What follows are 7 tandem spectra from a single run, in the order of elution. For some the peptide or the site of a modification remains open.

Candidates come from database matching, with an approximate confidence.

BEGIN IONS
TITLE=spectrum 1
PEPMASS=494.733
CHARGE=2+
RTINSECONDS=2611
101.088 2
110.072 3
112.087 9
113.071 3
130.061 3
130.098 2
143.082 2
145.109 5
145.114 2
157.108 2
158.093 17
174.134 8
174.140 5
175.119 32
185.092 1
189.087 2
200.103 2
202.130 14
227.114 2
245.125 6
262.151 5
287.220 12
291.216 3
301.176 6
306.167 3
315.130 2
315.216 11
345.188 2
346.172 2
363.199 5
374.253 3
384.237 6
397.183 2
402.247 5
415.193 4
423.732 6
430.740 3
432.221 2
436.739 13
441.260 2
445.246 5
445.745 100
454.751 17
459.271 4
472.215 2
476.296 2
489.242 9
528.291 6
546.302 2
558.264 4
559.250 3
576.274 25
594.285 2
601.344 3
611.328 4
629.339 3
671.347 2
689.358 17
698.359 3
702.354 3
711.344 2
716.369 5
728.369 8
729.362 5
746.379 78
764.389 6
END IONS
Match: (+144.10)-GLSGS(+79.97)TSR
Posterior probability: 0.70
Competing matches: (+144.10)-GLSGST(+79.97)SR 0.25
Localization is not certain.
Explained peaks, assuming the first: 445.745 is precursor-98^2, 175.119 is y(1), 576.274 is y(6)-98, 158.093 is y(1)-17, 689.358 is y(7)-98, 202.130 is b(1), 287.220 is a(2), 315.216 is b(2), 112.087 is immonium R-17, 489.242 is y(5)-98, 174.134 is a(1), 245.125 is y(2)-17, 384.237 is b(3)-18, 528.291 is b(5)-98, 145.109 is whole tag, 716.369 is b(7)-98, 363.199 is y(3), 262.151 is y(2), 402.247 is b(3), 459.271 is b(4), 374.253 is a(3), 629.339 is b(6)-98, 157.108 is y(1)-18, 432.221 is y(4)-98, 441.260 is b(4)-18, 345.188 is y(3)-18, 189.087 is internal-TS, 346.172 is y(3)-17

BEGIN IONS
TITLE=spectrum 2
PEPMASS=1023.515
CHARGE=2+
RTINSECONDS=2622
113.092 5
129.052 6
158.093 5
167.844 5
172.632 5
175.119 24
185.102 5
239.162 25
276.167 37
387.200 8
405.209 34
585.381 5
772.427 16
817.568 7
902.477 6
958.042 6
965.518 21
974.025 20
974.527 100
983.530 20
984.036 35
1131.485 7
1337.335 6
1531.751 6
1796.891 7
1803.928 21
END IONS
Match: (+144.10)-K(+144.10)QK(+144.10)GS(+79.97)EENLDETR
Posterior probability: 0.90
Competing matches: none close
Modified residues: an iTRAQ 4-plex tag on the N-terminus, an iTRAQ 4-plex tag on K1, an iTRAQ 4-plex tag on K3 and phosphorylation on S5
Monoisotopic mass: 2045.0156 Da
Explained peaks: 974.527 is precursor-98^2, 276.167 is y(2), 405.209 is y(3), 175.119 is y(1), 772.427 is b(10)-98^2, 387.200 is y(3)-18, 1131.485 is y(10)-98, 817.568 is b(3), 1531.751 is y(12)-98, 158.093 is y(1)-17

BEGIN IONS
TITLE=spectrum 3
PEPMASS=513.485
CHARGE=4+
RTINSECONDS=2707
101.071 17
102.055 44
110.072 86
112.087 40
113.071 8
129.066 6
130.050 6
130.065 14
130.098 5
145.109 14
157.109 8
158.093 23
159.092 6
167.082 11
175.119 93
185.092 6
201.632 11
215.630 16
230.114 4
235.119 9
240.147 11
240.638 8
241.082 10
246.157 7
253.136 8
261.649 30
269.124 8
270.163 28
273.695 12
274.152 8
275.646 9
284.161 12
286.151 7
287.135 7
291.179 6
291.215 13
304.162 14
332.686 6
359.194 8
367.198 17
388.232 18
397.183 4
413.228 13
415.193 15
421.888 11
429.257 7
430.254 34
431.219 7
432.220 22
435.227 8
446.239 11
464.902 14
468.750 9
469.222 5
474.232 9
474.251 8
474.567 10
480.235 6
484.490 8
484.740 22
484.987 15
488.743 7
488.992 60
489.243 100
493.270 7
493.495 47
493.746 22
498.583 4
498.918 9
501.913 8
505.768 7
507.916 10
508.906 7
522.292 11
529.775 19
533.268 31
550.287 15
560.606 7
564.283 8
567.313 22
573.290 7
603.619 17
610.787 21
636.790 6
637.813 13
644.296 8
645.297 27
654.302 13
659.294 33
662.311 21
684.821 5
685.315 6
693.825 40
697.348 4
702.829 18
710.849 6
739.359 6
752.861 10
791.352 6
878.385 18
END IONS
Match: (+144.10)-ERHPS(+79.97)WRSEETQER
Posterior probability: 0.98
Competing matches: none close
Modified residues: an iTRAQ 4-plex tag on the N-terminus and phosphorylation on S5
Monoisotopic mass: 2049.9140 Da
Explained peaks: 489.243 is precursor-98^4 M+1, 175.119 is y(1), 110.072 is immonium H, 488.992 is precursor-98^4, 102.055 is immonium E, 112.087 is immonium R-17, 693.825 is y(11)-98^2, 430.254 is b(2), 533.268 is y(4), 158.093 is y(1)-17, 567.313 is b(3), 432.220 is y(3), 610.787 is y(9)^2, 662.311 is y(5), 878.385 is y(7), 101.071 is immonium Q, 367.198 is b(5)-98^2, 215.630 is b(2)^2, 550.287 is b(3)-17, 415.193 is y(3)-17, 304.162 is y(2), 145.109 is whole tag, 413.228 is b(2)-17, 284.161 is b(3)^2, 275.646 is b(3)-17^2, 235.119 is internal-HP, 274.152 is b(1), 157.109 is y(1)-18, 644.296 is y(5)-18, 286.151 is y(2)-18, 246.157 is a(1), 287.135 is y(2)-17, 159.092 is immonium W, 791.352 is y(6), 332.686 is b(4)^2, 710.849 is b(10)-98^2, 230.114 is internal-TQ

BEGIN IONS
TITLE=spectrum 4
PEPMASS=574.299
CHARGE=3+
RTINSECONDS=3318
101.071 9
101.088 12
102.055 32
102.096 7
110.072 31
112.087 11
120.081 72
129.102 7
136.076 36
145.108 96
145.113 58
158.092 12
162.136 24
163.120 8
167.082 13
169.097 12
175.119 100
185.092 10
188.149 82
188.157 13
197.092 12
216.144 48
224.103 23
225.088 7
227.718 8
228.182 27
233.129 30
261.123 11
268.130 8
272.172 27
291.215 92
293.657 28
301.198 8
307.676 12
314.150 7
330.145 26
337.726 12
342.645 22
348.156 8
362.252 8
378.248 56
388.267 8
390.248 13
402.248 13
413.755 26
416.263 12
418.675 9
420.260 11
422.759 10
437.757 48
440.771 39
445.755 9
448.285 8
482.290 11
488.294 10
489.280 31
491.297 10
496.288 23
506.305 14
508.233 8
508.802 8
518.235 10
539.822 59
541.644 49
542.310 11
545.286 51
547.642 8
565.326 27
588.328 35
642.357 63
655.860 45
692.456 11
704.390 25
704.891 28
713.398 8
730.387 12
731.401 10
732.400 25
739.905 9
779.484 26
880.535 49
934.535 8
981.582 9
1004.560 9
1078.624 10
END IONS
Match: (+144.10)-APYS(+79.97)PTTSK(+144.10)EK(+144.10)
Posterior probability: 0.99
Competing matches: none close
Modified residues: an iTRAQ 4-plex tag on the N-terminus, phosphorylation on S4, an iTRAQ 4-plex tag on K9 and an iTRAQ 4-plex tag on K11
Monoisotopic mass: 1719.8810 Da
Explained peaks: 145.108 is whole tag, 291.215 is y(1), 188.149 is a(1), 539.822 is y(7)^2, 545.286 is b(4)-98, 541.644 is precursor-98^3, 880.535 is y(5), 216.144 is b(1), 655.860 is y(9)-98^2, 440.771 is y(5)^2, 136.076 is immonium Y, 102.055 is immonium E, 489.280 is internal-SK(+144.10)E, 704.891 is y(10)-98^2 M+1, 779.484 is y(4), 704.390 is y(10)-98^2, 402.248 is y(2)-18, 390.248 is y(4)^2, 337.726 is y(3)-18^2, 692.456 is y(3), 420.260 is y(2), 482.290 is y(6)-18^2, 491.297 is y(6)^2, 1078.624 is y(7), 981.582 is y(6)

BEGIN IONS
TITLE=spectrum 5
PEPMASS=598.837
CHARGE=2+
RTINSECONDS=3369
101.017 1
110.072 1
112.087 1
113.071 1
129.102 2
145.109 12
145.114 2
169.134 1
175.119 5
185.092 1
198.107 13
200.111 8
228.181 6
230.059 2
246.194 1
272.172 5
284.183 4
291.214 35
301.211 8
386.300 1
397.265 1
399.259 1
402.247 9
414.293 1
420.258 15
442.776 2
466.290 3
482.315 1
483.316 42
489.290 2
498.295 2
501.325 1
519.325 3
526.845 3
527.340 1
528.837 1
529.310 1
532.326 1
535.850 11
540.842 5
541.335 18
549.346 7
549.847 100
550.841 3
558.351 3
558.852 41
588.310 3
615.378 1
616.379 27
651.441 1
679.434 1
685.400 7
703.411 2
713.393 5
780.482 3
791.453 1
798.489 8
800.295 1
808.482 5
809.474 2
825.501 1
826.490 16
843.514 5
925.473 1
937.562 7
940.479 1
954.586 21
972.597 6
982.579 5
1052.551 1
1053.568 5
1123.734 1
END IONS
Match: (+144.10)-RLS(+79.97)PVEK(+144.10)
Posterior probability: 0.99
Competing matches: none close
Modified residues: an iTRAQ 4-plex tag on the N-terminus, phosphorylation on S3 and an iTRAQ 4-plex tag on K7
Monoisotopic mass: 1195.6570 Da
Explained peaks: 549.847 is precursor-98^2, 483.316 is b(3)-98, 291.214 is y(1), 616.379 is y(4), 420.258 is y(2), 145.109 is whole tag, 402.247 is y(2)-18, 301.211 is b(1), 798.489 is y(6)-98, 685.400 is y(5)-98, 808.482 is b(6)-98, 519.325 is y(3), 112.087 is immonium R-17, 386.300 is a(2), 397.265 is b(2)-17, 679.434 is b(5)-98, 414.293 is b(2)

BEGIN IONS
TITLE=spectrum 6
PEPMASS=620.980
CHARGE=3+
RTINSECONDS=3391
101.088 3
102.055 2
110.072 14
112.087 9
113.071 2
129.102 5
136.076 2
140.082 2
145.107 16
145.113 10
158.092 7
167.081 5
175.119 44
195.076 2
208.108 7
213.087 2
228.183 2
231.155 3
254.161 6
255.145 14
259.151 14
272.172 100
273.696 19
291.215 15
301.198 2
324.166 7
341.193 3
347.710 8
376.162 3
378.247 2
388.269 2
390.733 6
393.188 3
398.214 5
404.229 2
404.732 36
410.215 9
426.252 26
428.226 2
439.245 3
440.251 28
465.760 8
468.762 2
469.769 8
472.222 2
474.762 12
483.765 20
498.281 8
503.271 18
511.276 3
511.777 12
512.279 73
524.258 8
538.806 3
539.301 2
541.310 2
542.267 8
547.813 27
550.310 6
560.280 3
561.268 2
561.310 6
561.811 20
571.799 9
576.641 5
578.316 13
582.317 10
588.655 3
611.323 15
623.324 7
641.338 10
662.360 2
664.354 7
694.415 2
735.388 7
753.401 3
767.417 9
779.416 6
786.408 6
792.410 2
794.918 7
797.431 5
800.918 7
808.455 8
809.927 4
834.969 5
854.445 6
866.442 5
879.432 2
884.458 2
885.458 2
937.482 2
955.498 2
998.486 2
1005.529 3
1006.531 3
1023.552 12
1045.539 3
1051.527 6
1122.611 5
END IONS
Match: (+144.10)-NYK(+144.10)NASGVVNSS(+79.97)PR
Posterior probability: 0.95
Competing matches: none close
Modified residues: an iTRAQ 4-plex tag on the N-terminus, an iTRAQ 4-plex tag on K3 and phosphorylation on S12
Monoisotopic mass: 1859.9135 Da
Explained peaks: 272.172 is y(2), 512.279 is b(7)^2, 175.119 is y(1), 404.732 is b(4)^2, 440.251 is b(5)^2, 483.765 is b(6)^2, 561.811 is b(8)^2, 503.271 is b(7)-18^2, 255.145 is y(2)-17, 259.151 is b(1), 474.762 is b(6)-18^2, 1023.552 is b(7), 641.338 is y(6)-98, 112.087 is immonium R-17, 347.710 is b(3)^2, 542.267 is y(5)-98, 808.455 is b(4), 158.092 is y(1)-17, 794.918 is b(13)-98^2, 254.161 is y(2)-18, 550.310 is internal-YK(+144.10)N, 1122.611 is b(8), 797.431 is y(8)-98, 341.193 is y(3)-98, 1006.531 is b(7)-18 M+1, 1005.529 is b(7)-18, 231.155 is a(1), 955.498 is y(10)-98, 885.458 is y(9)-98 M+1, 136.076 is immonium Y, 428.226 is y(4)-98, 694.415 is b(3), 884.458 is y(9)-98

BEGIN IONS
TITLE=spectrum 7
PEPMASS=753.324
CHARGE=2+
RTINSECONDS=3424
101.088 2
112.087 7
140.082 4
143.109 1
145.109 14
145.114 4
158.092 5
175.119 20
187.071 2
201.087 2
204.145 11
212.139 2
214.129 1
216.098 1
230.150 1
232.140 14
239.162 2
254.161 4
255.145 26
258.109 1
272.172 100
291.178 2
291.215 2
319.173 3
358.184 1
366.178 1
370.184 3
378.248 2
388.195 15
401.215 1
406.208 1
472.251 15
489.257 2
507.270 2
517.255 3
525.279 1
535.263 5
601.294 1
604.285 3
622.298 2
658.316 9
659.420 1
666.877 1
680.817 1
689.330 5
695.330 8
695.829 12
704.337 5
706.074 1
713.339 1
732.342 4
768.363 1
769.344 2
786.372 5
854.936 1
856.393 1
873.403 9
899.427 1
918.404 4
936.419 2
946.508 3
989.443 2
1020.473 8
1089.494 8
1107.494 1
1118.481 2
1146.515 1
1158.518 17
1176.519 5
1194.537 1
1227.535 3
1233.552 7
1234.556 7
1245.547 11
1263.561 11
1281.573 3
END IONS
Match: (+144.10)-SSS(+79.97)FSQGEAEPR
Posterior probability: 0.95
Competing matches: none close
Modified residues: an iTRAQ 4-plex tag on the N-terminus and phosphorylation on S3
Monoisotopic mass: 1504.6317 Da
Explained peaks: 272.172 is y(2), 255.145 is y(2)-17, 175.119 is y(1), 472.251 is y(4), 388.195 is b(3)-98, 145.109 is whole tag, 232.140 is b(1), 204.145 is a(1), 658.316 is y(6), 873.403 is y(8), 1020.473 is y(9), 1089.494 is y(10)-98, 1234.556 is b(11)-98 M+1, 1233.552 is b(11)-98, 112.087 is immonium R-17, 158.092 is y(1)-17, 535.263 is b(4)-98, 786.372 is y(7), 1176.519 is y(11)-98, 704.337 is precursor-98^2, 254.161 is y(2)-18, 319.173 is b(2), 769.344 is y(7)-17, 187.071 is internal-GE, 291.178 is a(2), 201.087 is internal-EA, 936.419 is b(8)-98, 622.298 is b(5)-98, 768.363 is y(7)-18, 216.098 is internal-SQ, 601.294 is y(5), 258.109 is internal-GEA, 401.215 is y(3)

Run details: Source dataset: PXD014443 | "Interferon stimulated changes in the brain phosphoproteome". The sample derives from Mus musculus. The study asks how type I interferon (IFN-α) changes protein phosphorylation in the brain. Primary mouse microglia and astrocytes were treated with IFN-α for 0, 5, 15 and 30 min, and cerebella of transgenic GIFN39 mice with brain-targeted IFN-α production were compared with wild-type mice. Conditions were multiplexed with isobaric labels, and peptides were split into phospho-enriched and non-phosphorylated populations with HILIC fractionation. Recorded for this sample: material: primary astrocytes; extract: singly phosphorylated peptides; fraction: 2. The proteins had been digested by trypsin. The mass spectrometer was Q Exactive.